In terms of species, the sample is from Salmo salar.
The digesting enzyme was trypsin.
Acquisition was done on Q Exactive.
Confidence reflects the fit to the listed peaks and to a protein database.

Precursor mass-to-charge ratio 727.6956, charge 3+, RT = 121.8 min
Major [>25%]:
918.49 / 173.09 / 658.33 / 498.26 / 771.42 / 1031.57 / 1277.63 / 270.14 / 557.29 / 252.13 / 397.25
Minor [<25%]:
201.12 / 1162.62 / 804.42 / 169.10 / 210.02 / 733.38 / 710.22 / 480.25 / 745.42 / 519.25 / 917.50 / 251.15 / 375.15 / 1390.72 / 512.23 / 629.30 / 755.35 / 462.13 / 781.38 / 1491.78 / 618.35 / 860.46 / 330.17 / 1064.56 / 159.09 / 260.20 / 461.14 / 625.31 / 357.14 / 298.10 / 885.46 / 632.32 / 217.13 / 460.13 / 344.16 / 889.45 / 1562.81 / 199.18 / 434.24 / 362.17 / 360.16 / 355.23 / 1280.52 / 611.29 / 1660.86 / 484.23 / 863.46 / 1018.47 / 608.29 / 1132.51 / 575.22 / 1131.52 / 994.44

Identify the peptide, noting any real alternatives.
TASDFPATLDMIFITC[+57.0215]HLK
Confidence in the match: very high

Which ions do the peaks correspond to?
[(918.49, "y7"), (173.09, "b2"), (658.33, "y5"), (498.26, "int. PATLD"), (771.42, "y6"), (1031.57, "y8"), (1277.63, "y10"), (270.14, "int. PAT"), (557.29, "y4"), (252.13, "int. PAT-H2O"), (397.25, "y3"), (1162.62, "y9"), (169.10, "int. PA"), (251.15, "int. HL"), (375.15, "b4"), (1390.72, "y11"), (512.23, "int. ITC[+57.0215]H"), (629.30, "int. PATLDM"), (1491.78, "y12"), (330.17, "int. TLD"), (260.20, "y2"), (357.14, "b4-H2O"), (298.10, "int. C[+57.0215]H"), (1562.81, "y13"), (360.16, "int. DFP"), (1132.51, "b11-H2O")]

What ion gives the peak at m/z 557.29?
The annotation at m/z 557.29 is y4, which stands for the last 4 residues (CHLK), charge 1+.

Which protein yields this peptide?
Zona pellucida sperm-binding protein 3 (LOC100380781, A0A1S3KPB9), residues 347 to 365.

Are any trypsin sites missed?
The peptide contains none.

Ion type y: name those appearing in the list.
y2, y3, y4, y5, y6, y7, y8, y9, y10, y11, y12 and y13.